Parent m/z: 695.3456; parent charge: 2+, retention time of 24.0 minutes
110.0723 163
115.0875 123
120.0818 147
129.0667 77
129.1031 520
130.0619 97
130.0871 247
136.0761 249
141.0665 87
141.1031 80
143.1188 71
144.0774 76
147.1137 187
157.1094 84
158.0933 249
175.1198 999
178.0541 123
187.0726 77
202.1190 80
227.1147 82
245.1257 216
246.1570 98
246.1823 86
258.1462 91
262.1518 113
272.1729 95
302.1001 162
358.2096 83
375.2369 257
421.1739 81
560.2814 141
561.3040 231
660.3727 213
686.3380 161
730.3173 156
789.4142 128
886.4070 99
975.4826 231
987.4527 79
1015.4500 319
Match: [Carbamidomethyl]-GGSRGEEVGELSR (likely)
Observed mass: 1388.677 Da
Interpreted peaks: 144.0774 = a2, 157.1094 = y1-H2O, 158.0933 = y1-NH3, 175.1198 = y1, 187.0726 = internal GE, 245.1257 = y2-NH3, 262.1518 = y2, 358.2096 = y3-NH3, 375.2369 = y3, 561.3040 = y5, 660.3727 = y6, 686.3380 = p-H2O++, 730.3173 = b7, 789.4142 = y7, 886.4070 = b9, 975.4826 = y9, 987.4527 = a10, 1015.4500 = b10

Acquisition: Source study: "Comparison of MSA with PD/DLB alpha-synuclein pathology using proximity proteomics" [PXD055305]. The analysed material came from Homo sapiens. The study compares alpha-synuclein interactomes in post-mortem brain from multiple system atrophy and Parkinson's disease/dementia with Lewy bodies. It uses in-situ proximity labelling (biotinylation by antibody recognition, BAR) with antibodies against phosphorylated serine 129 alpha-synuclein (aggregates) or total alpha-synuclein, plus an antibody-omission control, on pooled forebrain (caudate/putamen) and midbrain sections. Conditions of this sample: material: post-mortem brain sections (striatum and midbrain, pooled); extract: streptavidin bead capture of BAR-biotinylated proteins. Proteolytic enzyme: trypsin. Acquired on Orbitrap Fusion with HCD.